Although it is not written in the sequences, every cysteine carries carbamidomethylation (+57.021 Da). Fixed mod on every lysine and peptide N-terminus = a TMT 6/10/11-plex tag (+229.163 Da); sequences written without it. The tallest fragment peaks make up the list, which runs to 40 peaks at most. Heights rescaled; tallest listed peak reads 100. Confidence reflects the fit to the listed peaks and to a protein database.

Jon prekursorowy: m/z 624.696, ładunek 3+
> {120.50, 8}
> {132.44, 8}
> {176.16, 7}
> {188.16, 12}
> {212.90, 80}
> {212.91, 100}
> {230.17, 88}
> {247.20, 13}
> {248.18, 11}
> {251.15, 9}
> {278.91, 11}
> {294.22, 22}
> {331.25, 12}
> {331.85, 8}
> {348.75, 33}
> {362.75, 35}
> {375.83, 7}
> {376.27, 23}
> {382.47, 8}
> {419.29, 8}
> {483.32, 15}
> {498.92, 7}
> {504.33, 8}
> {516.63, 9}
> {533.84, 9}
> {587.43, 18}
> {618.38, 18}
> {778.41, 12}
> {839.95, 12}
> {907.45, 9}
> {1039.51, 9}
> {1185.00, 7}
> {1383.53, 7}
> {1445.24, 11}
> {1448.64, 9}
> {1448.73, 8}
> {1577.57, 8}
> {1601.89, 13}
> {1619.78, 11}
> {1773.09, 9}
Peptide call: KHLQECNQK
ID confidence: 0.99
Modifications: only the fixed ones; Formula: C72[13C]12H141N20[15N]3O22S; Intensity explained: 36%; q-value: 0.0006; Residues whose order the peaks leave open: none
Fragment matches: [(230.17, "whole tag"), (294.22, "b1(2+)"), (362.75, "b2(2+)"), (376.27, "y1"), (419.29, "b3(2+)"), (483.32, "b4(2+)"), (504.33, "y2"), (587.43, "b1"), (618.38, "y3"), (778.41, "y4"), (907.45, "y5")]

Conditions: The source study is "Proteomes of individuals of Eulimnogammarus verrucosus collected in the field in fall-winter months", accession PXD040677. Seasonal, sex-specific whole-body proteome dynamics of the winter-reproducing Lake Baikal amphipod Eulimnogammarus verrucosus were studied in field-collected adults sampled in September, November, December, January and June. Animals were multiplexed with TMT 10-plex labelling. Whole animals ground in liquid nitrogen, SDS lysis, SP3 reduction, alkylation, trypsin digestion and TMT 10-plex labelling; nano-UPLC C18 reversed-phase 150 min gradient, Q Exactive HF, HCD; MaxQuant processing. The sample: organism: Eulimnogammarus verrucosus; material: whole body; setting: lake littoral, field collected. Cleavage enzyme: trypsin. MS used: Q Exactive HF. The peak lists were processed by MaxQuant, which moves fragments of known charge to their 1+ m/z.